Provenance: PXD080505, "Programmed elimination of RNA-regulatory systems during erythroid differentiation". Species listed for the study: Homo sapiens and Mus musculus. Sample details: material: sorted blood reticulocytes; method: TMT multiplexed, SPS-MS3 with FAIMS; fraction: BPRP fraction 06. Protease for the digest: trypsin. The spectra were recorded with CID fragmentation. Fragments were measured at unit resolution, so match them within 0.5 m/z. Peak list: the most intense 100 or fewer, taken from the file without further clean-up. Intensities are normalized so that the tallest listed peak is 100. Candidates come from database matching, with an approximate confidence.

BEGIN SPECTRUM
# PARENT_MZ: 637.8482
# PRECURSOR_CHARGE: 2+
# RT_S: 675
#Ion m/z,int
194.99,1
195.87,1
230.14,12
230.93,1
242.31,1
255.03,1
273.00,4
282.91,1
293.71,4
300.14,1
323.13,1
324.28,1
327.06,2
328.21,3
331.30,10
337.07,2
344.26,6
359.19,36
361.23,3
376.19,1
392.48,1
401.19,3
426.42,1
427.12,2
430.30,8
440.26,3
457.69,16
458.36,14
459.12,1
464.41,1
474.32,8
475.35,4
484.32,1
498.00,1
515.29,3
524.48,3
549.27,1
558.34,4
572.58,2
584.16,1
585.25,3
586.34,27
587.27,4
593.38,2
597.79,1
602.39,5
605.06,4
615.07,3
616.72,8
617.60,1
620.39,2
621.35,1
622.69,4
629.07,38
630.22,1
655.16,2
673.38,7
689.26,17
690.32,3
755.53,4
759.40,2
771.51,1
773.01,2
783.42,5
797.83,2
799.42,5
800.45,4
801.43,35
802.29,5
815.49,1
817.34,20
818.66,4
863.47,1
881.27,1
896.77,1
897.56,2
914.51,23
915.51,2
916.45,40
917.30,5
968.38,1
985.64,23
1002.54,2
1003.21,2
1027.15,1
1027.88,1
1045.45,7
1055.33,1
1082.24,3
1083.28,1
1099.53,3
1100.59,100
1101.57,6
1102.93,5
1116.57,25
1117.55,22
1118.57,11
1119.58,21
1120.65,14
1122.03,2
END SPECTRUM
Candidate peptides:
1. (+229.16)-EVQSQLADR (confidence 99%)
PTMs: a TMT 6/10/11-plex tag on the N-terminus | Chemical formula: C50[13C]4H92N15[15N]O19 | Monoisotopic mass: 1273.6829 Da | Precursor mass error: -0.8 ppm | Bond coverage: 8 of 8 | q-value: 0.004 | Source protein: Protein CIP2A (Cip2a, Q8BWY9) | Position in protein: 791-799 | Taxon: Mus musculus | Precursor neutral mass: 1273.682 Da | Residues whose order the peaks leave open: none
Peak identities: 331.30 -> a1; 359.19 -> b1; 361.23 -> y3; 430.30 -> a2; 440.26 -> b2-H2O; 458.36 -> b2; 474.32 -> y4; 558.34 -> a3; 585.25 -> y5-NH3; 586.34 -> b3; 587.27 -> b3 isotope; 602.39 -> y5; 629.07 -> prec-H2O^2; 673.38 -> b4; 689.26 -> y6; 690.32 -> y6 isotope; 783.42 -> b5-H2O; 799.42 -> y7-H2O; 801.43 -> b5; 802.29 -> b5 isotope; 817.34 -> y7; 914.51 -> b6; 915.51 -> b6 isotope; 916.45 -> y8; 917.30 -> y8 isotope; 985.64 -> b7; 1100.59 -> b8; 1101.57 -> b8 isotope